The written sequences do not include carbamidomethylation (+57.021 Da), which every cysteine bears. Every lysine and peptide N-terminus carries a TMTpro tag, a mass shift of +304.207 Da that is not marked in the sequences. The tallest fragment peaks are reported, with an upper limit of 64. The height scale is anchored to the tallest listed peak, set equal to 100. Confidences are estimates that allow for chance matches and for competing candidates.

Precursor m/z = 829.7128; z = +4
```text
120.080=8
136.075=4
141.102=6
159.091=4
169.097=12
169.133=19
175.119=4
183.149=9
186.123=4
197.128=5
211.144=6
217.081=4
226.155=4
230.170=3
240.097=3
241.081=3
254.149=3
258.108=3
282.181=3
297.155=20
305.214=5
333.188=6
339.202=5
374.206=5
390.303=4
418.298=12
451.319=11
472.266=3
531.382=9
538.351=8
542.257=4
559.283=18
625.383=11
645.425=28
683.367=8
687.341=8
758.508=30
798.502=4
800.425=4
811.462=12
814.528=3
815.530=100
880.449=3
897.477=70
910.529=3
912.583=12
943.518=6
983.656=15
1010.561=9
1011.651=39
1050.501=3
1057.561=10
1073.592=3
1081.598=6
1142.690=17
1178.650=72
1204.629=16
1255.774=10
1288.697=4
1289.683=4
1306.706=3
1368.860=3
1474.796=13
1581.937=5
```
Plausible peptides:
1) IINLGPVMLISEEQPAQPALPIQPEGTR 0.99
Elemental formula: C142[13C]7H248N36[15N]2O44S
Precursor mass error: -0.4 ppm
Matched intensity: 82%
Peak labels: 175.119 (y1); 333.188 (y3); 559.283 (y5); 687.341 (y6); 800.425 (y7); 897.477 (y8); 1010.561 (y9); 1081.598 (y10); 1178.650 (y11); 1306.706 (y12); 1474.796 (y14); 418.298 (b1); 531.382 (b2); 645.425 (b3); 758.508 (b4); 815.530 (b5); 912.583 (b6); 1011.651 (b7); 1142.690 (b8); 1255.774 (b9); 1368.860 (b10); 542.257 (y5-NH3); 880.449 (y8-NH3); 1288.697 (y12-H2O); 1289.683 (y12-NH3); 798.502 (b5-NH3); 390.303 (a1); 983.656 (a7); 141.102 (PA-CO internal); 169.097 (PA internal); 169.133 (PV-CO internal); 183.149 (LP-CO internal); 197.128 (PV internal); 211.144 (LP internal); 217.081 (SE internal); 240.097 (EQ-H2O internal); 254.149 (GPV internal); 258.108 (EQ internal); 282.181 (PAL internal); 297.155 (QPA internal); 339.202 (PIQ internal); 305.214 (tag ion)

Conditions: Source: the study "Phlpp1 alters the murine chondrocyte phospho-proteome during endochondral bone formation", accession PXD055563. The sample was prepared from Mus musculus. Conditions of this sample: material: chondrocytes; extract: total protein (unenriched); fraction: 03. Proteolytic enzyme: trypsin. Spectra from Orbitrap Fusion Lumos.